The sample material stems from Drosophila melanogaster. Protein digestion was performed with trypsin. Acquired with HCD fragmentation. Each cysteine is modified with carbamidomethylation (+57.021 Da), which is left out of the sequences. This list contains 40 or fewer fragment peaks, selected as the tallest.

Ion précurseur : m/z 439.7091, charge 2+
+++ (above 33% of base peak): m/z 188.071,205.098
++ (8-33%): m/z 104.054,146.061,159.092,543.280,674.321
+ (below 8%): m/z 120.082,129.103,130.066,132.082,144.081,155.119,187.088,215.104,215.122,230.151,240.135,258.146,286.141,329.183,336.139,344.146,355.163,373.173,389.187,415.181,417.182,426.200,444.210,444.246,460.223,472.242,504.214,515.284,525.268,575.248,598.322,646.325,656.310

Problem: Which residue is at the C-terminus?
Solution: W (tryptophan).

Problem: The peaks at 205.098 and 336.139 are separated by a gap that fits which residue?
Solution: The step is 131.041; methionine (M) has residue mass 131.040 and matches it.

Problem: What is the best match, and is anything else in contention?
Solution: KEDVAMW [99%]

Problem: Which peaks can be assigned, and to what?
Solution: 205.098 y1, 336.139 y2, 258.146 b2, 373.173 b3, 472.242 b4, 543.280 b5, 674.321 b6, 187.088 y1-H2O, 240.135 b2-H2O, 355.163 b3-H2O, 525.268 b5-H2O, 656.310 b6-H2O, 230.151 a2, 444.246 a4, 515.284 a5, 646.325 a6, 215.104 internal DV, 286.141 internal DVA, 344.146 internal EDV, 415.181 internal EDVA, 417.182 internal DVAM, 104.054 imm. M, 159.092 imm. W

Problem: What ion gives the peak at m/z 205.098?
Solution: Ion y1 is the peak at m/z 205.098: the last residue (W), charge 1+.

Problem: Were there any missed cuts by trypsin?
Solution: Yes, 1: after K1.

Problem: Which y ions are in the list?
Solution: y1 and y2.